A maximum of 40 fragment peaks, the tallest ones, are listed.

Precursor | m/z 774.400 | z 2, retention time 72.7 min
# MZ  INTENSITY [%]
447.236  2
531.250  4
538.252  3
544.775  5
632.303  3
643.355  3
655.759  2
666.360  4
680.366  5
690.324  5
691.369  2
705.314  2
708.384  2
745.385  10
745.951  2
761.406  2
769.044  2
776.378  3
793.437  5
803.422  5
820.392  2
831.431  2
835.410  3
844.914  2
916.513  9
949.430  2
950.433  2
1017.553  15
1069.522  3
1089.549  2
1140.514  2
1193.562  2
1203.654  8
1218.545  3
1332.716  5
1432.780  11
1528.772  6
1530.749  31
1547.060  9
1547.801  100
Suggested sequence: DTKWTLLQEQGTK [99%]
Modified residues: none
Backbone bonds with an ion: 6 of 12
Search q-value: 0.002
Observed mass: 1546.785 Da
Residues whose order the peaks leave open: L7-K13
Ions assigned: 531.250 b4 | 632.303 b5 | 666.360 y11²⁺ | 708.384 y12-NH3²⁺ | 745.385 b6 | 803.422 y7 | 916.513 y8 | 1017.553 y9 | 1203.654 y10 | 1432.780 y12 | 1547.801 prec

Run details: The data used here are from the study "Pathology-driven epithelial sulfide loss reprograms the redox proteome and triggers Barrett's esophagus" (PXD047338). Sample from Homo sapiens. Experimental condition: material: esophageal biopsy. Proteins were proteolysed with trypsin. Data acquired on timsTOF Pro 2.